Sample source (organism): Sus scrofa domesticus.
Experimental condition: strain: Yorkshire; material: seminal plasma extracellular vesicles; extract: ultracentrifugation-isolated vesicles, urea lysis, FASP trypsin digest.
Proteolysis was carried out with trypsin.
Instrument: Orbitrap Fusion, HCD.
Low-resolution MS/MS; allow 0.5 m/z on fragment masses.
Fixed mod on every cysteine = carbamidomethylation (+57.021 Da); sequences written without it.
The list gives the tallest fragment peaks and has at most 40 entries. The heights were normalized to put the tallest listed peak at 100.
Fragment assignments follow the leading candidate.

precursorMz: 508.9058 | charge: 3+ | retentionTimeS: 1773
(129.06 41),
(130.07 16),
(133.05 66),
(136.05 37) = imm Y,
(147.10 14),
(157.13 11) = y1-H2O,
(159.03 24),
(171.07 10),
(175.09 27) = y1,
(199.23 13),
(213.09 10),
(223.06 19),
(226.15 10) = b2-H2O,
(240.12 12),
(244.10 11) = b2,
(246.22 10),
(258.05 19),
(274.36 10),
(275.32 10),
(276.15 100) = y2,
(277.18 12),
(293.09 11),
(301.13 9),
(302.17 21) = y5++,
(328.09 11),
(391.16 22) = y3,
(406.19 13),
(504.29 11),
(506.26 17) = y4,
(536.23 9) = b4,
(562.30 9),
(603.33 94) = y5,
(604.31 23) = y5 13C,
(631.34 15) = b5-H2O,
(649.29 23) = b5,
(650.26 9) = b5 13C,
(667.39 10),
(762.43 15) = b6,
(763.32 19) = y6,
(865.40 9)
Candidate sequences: {"DKYELLCPDN[Deamidated]TR": "98%"}
Elemental formula: C64H101N17O24S
Calculated mass: 1523.6926 Da
Cleavages seen: 9 of 11
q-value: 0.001
Measured neutral mass: 1523.696 Da
Order taken from the database: D1-K2, Y3-E4